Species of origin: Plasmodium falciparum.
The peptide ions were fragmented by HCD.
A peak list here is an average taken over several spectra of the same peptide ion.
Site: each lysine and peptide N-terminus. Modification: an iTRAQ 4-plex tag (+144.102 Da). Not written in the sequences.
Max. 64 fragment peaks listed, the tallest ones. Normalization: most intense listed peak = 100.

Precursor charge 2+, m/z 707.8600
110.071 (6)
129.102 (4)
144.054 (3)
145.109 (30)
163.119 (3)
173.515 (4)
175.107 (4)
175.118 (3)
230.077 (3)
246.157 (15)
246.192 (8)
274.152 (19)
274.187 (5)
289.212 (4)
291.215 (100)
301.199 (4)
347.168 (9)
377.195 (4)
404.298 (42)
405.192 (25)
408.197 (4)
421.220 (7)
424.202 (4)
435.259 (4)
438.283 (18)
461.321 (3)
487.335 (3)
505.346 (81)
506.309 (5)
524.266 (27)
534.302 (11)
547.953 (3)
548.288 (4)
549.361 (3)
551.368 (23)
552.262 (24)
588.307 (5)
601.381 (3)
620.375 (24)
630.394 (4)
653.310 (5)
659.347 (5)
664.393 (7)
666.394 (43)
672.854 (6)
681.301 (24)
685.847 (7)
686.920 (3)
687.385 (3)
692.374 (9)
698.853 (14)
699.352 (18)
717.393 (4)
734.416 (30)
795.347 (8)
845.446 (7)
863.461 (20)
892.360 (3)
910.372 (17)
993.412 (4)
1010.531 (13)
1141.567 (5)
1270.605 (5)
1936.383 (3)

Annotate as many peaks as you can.
145.109 (cleaved tag), 230.077 (ND internal), 246.157 (a1), 274.152 (b1), 274.187 (y1-NH3), 291.215 (y1), 377.195 (a2), 404.298 (y2), 405.192 (b2), 487.335 (y3-H2O), 505.346 (y3), 524.266 (a3), 552.262 (b3), 620.375 (y4), 653.310 (a4), 681.301 (b4), 698.853 (prec-H2O++), 699.352 (prec-NH3++), 717.393 (y5-NH3), 734.416 (y5), 795.347 (b5), 845.446 (y6-H2O), 863.461 (y6), 892.360 (b6-H2O), 910.372 (b6), 993.412 (b7-H2O), 1010.531 (y7), 1141.567 (y8)

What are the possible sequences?
EMFENDTLK (99%)

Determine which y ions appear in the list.
y1, y2, y3, y4, y5, y6, y7 and y8.

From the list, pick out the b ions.
b1, b2, b3, b4, b5 and b6.

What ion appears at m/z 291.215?
The ion at m/z 291.215 is y1, corresponding to the last residue (K), charge 1+.